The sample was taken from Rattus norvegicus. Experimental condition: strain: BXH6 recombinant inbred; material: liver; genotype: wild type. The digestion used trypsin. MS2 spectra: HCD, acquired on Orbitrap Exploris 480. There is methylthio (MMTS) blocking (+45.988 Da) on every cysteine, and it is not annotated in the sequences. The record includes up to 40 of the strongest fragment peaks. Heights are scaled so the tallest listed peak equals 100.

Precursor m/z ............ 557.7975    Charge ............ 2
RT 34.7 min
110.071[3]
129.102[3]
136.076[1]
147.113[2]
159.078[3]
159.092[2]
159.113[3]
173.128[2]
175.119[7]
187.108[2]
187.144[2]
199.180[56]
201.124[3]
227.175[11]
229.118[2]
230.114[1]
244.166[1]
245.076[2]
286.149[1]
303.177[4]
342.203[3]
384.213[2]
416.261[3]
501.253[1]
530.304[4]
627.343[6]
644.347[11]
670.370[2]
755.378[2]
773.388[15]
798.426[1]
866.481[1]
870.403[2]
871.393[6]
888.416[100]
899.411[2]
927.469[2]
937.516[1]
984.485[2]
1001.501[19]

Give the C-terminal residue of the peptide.
Arginine (R).

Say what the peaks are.
y1+ +R at 175.119; y2+ +Q at 303.177; y3+ +L at 416.261; y4+ +N at 530.304; y5+ +N at 644.347; y6+ +E at 773.388; y7+ +D at 888.416; y8+ +I at 1001.501; y8++ at 501.253; b2+ +II at 227.175; b3+ +D at 342.203; y2-NH3+ at 286.149; y6-H2O+ at 755.378; y7-H2O+ at 870.403; y7-NH3+ at 871.393; a2+ at 199.180; internal ID-CO at 201.124; internal ID at 229.118; internal DE at 245.076

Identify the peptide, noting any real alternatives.
IIDENNLQR, secure

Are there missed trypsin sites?
Count: 0.

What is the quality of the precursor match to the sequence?
The calculated m/z comes out at 557.7962, for an error of +2.3 ppm.